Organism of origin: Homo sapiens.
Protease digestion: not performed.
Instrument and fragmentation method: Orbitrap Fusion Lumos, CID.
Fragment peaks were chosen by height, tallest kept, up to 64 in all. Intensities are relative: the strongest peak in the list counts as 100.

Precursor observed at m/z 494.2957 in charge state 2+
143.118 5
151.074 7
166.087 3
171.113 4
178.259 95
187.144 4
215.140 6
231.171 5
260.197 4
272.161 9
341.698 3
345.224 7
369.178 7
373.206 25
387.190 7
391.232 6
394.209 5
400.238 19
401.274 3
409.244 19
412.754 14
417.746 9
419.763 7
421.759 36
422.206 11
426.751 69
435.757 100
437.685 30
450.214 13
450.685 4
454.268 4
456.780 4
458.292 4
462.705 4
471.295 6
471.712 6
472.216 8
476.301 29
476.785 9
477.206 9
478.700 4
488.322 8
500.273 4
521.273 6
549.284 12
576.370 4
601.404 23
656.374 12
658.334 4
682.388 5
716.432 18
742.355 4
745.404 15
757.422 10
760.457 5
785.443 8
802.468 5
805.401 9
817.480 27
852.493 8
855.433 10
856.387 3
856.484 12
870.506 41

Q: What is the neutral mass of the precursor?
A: It comes to 986.577 Da, via (m/z − 1.00728) × 2.

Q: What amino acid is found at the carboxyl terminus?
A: Valine (V).

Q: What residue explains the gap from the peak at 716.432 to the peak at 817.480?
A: gap=101.048; residue=threonine (T); residue mass=101.048

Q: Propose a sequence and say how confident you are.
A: GLTDIRTLV, probability 99%

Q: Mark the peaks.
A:
y2+	231.171
y4+	488.322
y5+	601.404
y6+	716.432
y7+	817.480
y7++	409.244
b2+	171.113
b3+	272.161
b4+	387.190
b5+	500.273
b6+	656.374
b7+	757.422
b8+	870.506
b8++	435.757
y4-NH3+	471.295
y7-H2O++	400.238
y8-H2O++	456.780
b4-H2O+	369.178
b8-H2O+	852.493
b8-H2O++	426.751
a2+	143.118
internal-LT-CO	187.144
internal-LT	215.140